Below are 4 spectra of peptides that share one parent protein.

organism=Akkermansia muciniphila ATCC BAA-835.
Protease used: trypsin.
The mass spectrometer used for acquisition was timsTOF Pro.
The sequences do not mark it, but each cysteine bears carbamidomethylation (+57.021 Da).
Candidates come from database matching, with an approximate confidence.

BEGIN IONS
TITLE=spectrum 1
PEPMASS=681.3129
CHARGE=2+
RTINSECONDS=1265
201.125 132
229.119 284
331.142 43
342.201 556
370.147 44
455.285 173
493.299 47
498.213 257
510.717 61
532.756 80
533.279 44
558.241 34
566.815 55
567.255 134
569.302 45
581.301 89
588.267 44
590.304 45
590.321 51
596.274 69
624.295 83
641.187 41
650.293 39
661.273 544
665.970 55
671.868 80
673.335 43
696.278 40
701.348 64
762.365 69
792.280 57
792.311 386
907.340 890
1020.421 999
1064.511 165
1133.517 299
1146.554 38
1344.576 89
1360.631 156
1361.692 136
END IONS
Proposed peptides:
1) DIILDMYCYR	99%
Marked peaks:
m/z 498.213: y3+
m/z 661.273: y4+
m/z 792.311: y5+
m/z 907.340: y6+
m/z 1020.421: y7+
m/z 510.717: y7++
m/z 1133.517: y8+
m/z 567.255: y8++
m/z 229.119: b2+
m/z 342.201: b3+
m/z 455.285: b4+
m/z 701.348: b6+
m/z 201.125: a2+

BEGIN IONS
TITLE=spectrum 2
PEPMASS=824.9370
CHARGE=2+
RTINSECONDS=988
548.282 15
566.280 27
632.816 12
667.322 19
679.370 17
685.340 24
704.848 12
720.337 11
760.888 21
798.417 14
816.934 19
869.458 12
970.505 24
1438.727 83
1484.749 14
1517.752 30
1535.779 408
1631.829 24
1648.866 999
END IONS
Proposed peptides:
1) LPPEEITALHQSWK	99%
Marked peaks:
m/z 548.282: y4+
m/z 685.340: y5+
m/z 798.417: y6+
m/z 869.458: y7+
m/z 970.505: y8+
m/z 1438.727: y12+
m/z 1535.779: y13+
m/z 566.280: b5+
m/z 679.370: b6+
m/z 667.322: y5-H2O+
m/z 1484.749: b13-H2O+
m/z 1648.866: prec+

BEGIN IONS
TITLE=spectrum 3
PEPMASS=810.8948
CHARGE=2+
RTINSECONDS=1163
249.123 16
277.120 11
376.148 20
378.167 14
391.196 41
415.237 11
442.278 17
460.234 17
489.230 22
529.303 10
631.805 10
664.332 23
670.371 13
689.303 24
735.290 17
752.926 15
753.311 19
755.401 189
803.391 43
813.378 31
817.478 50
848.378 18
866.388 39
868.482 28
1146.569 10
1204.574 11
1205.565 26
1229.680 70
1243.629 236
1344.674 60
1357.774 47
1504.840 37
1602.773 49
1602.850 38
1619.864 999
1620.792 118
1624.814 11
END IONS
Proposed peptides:
1) EFTPDYLPESPIGR	99%
Marked peaks:
m/z 442.278: y4+
m/z 529.303: y5+
m/z 755.401: y7+
m/z 868.482: y8+
m/z 1146.569: y10+
m/z 1243.629: y11+
m/z 1344.674: y12+
m/z 277.120: b2+
m/z 378.167: b3+
m/z 753.311: b6+
m/z 866.388: b7+
m/z 664.332: y12-NH3++
m/z 735.290: b6-H2O+
m/z 848.378: b7-H2O+
m/z 249.123: a2+
m/z 1620.792: prec+
m/z 376.148: PDY internal
m/z 489.230: PDYL internal
Likely interfering peptide: DFKPSDLPPYTLVK [z=2] - b3+ 391.196, b7+ 803.391, y7+ 817.478, y11+ 1229.680, y12+ 1357.774, y13+ 1504.840

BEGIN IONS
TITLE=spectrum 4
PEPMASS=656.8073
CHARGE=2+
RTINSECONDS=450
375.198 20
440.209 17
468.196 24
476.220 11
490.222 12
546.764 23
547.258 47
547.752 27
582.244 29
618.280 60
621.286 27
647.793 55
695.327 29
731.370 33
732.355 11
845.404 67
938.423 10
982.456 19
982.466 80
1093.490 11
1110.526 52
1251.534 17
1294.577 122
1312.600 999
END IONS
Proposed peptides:
1) AMQHNLQDAER	99%
Marked peaks:
m/z 375.198: y3+
m/z 490.222: y4+
m/z 618.280: y5+
m/z 731.370: y6+
m/z 845.404: y7+
m/z 982.466: y8+
m/z 1110.526: y9+
m/z 621.286: y10++
m/z 468.196: b4+
m/z 582.244: b5+
m/z 695.327: b6+
m/z 938.423: b8+
m/z 1093.490: y9-NH3+
m/z 546.764: y9-H2O++
m/z 547.258: y9-NH3++
m/z 440.209: a4+
m/z 647.793: prec-H2O++
m/z 1312.600: prec+

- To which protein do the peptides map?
  oxoglutarate dehydrogenase (succinyl-transferring) (Amuc_1693, B2UM67).

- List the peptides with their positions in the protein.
  LPPEEITALHQSWK (9-22), EFTPDYLPESPIGR (264-277), AMQHNLQDAER (321-331), DIILDMYCYR (431-440).

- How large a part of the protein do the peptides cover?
  In residues: 49 of 921, or 5%.